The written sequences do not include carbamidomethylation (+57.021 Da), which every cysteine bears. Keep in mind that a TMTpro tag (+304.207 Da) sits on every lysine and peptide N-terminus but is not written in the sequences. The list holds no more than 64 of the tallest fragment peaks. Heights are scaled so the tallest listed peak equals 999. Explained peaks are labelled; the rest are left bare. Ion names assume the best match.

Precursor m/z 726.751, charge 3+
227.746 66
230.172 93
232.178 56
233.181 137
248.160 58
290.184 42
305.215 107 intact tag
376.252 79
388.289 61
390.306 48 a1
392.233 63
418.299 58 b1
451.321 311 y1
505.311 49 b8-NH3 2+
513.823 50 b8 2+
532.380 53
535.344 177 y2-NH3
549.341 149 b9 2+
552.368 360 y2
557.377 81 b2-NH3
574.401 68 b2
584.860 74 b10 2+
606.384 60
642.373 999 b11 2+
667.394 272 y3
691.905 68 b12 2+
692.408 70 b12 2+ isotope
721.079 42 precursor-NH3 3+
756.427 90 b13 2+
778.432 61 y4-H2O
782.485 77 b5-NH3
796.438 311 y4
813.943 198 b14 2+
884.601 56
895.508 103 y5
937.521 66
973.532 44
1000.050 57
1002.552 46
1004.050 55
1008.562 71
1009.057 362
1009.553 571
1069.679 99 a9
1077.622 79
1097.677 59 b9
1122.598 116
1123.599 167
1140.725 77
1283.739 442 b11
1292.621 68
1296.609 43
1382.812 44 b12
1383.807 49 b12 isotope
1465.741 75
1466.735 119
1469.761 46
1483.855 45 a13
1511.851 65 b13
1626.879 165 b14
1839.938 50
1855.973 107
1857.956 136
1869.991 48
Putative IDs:
1) LRPGALGGAADVEDTK [firm]
Elemental formula: C82[13C]14H162N22[15N]4O30
Explained intensity: 60%
Bond coverage: 10 of 15
Protein: 1-phosphatidylinositol 4,5-bisphosphate phosphodiesterase beta-3 (PLCB3, Q01970)
Position in protein: 1007-1022
Observed mass: 2177.231 Da
Stretches of unproven order: P3-G8

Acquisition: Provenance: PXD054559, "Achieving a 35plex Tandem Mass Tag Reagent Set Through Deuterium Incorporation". The specimen is from Homo sapiens. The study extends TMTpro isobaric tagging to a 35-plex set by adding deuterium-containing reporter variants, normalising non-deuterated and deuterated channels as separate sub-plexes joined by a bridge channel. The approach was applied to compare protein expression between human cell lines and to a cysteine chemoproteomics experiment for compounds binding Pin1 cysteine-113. Sample conditions: material: cells. Digestion enzyme: trypsin. The technique used to fragment the peptides was HCD.